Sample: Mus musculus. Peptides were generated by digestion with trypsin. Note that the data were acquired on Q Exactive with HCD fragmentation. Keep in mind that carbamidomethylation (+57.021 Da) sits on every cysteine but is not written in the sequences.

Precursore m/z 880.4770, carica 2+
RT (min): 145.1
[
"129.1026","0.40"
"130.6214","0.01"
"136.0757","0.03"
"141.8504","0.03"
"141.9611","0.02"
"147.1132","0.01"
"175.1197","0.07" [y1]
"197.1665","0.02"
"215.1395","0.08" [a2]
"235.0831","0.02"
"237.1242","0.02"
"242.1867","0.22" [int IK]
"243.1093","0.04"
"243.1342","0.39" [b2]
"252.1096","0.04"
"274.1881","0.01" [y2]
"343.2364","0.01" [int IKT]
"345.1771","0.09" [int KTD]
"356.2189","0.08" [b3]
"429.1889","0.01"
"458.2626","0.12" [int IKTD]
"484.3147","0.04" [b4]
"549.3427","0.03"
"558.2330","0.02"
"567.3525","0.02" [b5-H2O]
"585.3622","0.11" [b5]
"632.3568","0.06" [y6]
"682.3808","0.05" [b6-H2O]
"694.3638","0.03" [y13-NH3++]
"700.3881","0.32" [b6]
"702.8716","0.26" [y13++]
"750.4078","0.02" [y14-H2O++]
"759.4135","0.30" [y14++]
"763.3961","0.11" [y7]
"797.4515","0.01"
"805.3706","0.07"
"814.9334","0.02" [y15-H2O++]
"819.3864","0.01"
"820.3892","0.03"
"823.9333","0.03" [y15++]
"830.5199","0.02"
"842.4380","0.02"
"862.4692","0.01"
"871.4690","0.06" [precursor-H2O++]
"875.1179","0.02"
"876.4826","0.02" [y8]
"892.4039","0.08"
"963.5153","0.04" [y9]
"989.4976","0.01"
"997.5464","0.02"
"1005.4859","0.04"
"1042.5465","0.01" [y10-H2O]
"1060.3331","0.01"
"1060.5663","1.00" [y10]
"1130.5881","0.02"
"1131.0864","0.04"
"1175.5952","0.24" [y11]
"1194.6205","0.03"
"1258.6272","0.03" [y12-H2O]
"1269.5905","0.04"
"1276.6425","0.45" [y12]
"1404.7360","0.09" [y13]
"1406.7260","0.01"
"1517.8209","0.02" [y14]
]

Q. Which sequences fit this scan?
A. LEIKTDPSIMGGMIVR
Probability: 99%
Close rivals: n/a

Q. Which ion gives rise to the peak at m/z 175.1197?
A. That peak, m/z 175.1197, is y1: the last residue (R), charge 1+.